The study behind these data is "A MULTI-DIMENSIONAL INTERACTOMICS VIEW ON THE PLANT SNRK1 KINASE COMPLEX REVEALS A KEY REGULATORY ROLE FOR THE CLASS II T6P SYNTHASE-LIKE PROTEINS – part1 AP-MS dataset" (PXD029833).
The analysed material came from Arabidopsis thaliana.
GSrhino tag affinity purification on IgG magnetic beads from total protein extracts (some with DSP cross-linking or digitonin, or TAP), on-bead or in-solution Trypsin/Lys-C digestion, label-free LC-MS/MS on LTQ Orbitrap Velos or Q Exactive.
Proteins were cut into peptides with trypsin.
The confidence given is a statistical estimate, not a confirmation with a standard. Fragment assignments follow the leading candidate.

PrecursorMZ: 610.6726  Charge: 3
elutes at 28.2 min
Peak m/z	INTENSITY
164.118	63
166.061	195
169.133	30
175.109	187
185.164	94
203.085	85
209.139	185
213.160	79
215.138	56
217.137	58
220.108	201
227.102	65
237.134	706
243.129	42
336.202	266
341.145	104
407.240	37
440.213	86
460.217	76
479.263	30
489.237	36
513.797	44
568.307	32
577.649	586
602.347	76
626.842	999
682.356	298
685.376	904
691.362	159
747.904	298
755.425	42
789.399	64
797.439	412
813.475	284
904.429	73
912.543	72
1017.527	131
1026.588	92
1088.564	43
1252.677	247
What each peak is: 185.164: internal VI-CO, 209.139: a2+, 213.160: internal VI, 227.102: internal EP, 237.134: b2+, 336.202: b3+, 341.145: internal PEN, 407.240: y6++, 440.213: internal PENV, 479.263: internal HVIE, 513.797: y8++, 568.307: internal PENVK, 577.649: y14+++, 626.842: y10++, 682.356: y11-H2O++, 685.376: y5+, 691.362: y11++, 747.904: y12++, 797.439: y13++, 813.475: y6+, 912.543: y7+, 1017.527: b9+, 1026.588: y8+, 1252.677: y10+
Interpretation: VHVIEPENVKPNLWR, probability 99%
Modified residues: none; Chemical formula: C84H132N24O22; Precursor mass error: +0.6 ppm; Explained intensity: 82%; Protein: AT5g04600/T32M21_200 (T32M21_200, Q9LZ65); Position in protein: 133-147; Measured neutral mass: 1828.996 Da; Residues whose order the peaks leave open: P6-E7, P11-R15